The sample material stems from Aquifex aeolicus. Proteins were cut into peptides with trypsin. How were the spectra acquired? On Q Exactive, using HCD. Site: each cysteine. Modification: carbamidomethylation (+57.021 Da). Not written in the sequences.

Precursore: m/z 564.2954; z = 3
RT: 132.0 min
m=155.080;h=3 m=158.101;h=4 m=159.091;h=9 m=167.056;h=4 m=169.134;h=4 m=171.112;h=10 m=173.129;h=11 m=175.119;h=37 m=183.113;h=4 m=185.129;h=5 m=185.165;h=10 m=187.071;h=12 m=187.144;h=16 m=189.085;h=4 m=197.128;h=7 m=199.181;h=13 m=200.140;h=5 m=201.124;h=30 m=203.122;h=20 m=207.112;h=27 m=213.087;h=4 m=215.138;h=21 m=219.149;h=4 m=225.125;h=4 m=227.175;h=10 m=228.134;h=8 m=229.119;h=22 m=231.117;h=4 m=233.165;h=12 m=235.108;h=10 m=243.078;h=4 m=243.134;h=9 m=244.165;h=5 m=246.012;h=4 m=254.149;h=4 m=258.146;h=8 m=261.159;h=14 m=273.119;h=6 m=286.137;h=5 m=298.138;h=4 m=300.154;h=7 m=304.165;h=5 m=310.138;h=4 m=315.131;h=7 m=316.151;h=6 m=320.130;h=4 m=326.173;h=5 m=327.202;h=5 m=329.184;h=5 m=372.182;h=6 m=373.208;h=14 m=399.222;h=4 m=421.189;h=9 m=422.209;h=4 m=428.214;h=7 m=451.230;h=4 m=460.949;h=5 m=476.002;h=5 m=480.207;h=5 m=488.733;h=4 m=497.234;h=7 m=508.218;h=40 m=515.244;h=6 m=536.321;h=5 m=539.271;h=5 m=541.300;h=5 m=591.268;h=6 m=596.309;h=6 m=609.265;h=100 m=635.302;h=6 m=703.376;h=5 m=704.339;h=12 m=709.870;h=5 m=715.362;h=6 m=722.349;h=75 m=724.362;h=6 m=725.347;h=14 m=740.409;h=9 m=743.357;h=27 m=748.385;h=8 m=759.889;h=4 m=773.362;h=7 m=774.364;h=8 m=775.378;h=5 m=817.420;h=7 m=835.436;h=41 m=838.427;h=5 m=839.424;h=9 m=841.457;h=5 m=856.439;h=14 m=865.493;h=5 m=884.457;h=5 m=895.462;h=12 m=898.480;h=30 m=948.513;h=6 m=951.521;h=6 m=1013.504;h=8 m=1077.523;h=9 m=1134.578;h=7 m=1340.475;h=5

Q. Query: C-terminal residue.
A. The residue is arginine (R).

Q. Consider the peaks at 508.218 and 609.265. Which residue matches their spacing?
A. Observed 101.047, residue mass 101.048, matched to threonine (T).

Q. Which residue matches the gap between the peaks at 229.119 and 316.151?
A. Spacing 87.032 -> serine (S), residue mass 87.032.

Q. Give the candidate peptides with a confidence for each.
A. VESLGAGEILLTSMDR, probability 0.99

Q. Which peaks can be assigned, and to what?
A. 171.112 = LG internal, 175.119 = y1, 187.071 = GE internal, 187.144 = LT-CO internal, 189.085 = TS internal, 197.128 = LT-H2O internal, 199.181 = IL-CO internal, 201.124 = a2, 215.138 = LT internal, 225.125 = EI-H2O internal, 227.175 = IL internal, 229.119 = b2, 243.134 = EI internal, 258.146 = SLG internal, 273.119 = y2-NH3, 298.138 = b3-H2O, 300.154 = GEI internal, 315.131 = GAGE internal, 316.151 = b3, 320.130 = TSM internal, 329.184 = SLGA internal, 421.189 = y3, 508.218 = y4, 596.309 = b7-H2O, 609.265 = y5, 704.339 = y6-H2O, 715.362 = a8, 722.349 = y6, 725.347 = b8-H2O, 743.357 = b8, 817.420 = y7-H2O, 835.436 = y7, 838.427 = b9-H2O, 856.439 = b9, 948.513 = y8, 951.521 = b10-H2O, 1134.578 = y10
Probable second peptide in the scan: SFFLFDPEK [z=2] - 235.108 = b2, 373.208 = y3, 635.302 = y5, 748.385 = y6, 895.462 = y7